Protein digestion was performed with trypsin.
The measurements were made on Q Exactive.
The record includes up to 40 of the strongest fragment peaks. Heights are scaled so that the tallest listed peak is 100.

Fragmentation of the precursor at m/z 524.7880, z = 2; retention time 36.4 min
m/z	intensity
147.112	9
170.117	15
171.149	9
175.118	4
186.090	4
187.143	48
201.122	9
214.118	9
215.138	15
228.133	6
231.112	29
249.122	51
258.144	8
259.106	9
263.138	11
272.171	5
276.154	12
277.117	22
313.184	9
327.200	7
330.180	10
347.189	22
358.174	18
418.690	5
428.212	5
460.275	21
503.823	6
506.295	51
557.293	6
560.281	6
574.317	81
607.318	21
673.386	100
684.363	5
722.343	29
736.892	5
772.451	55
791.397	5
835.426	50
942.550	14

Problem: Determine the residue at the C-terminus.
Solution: The residue is lysine (K).

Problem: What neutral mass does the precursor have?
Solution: 1047.561 Da. Working: subtract the proton mass 1.00728 from the m/z, then multiply by 2.

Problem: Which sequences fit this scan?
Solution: EFVVNLAEK (confidence 99%)

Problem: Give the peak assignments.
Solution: y_6 at 673.386 | y_5 at 574.317 | y_7 at 772.451 | a_2 at 249.122 | b_2 at 277.117 | y_3 at 347.189 | y_4 at 460.275 | b_3-18 at 358.174 | y_2 at 276.154 | b_2-18 at 259.106 | y_1 at 147.112 | int VN at 214.118 | int VVN at 313.184 | y_2-18 at 258.144 | int VNL at 327.200 | int NL at 228.133 | y_5-17 at 557.293 | int NLAE at 428.212 | b_6-18 at 684.363

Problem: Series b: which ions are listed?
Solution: b2.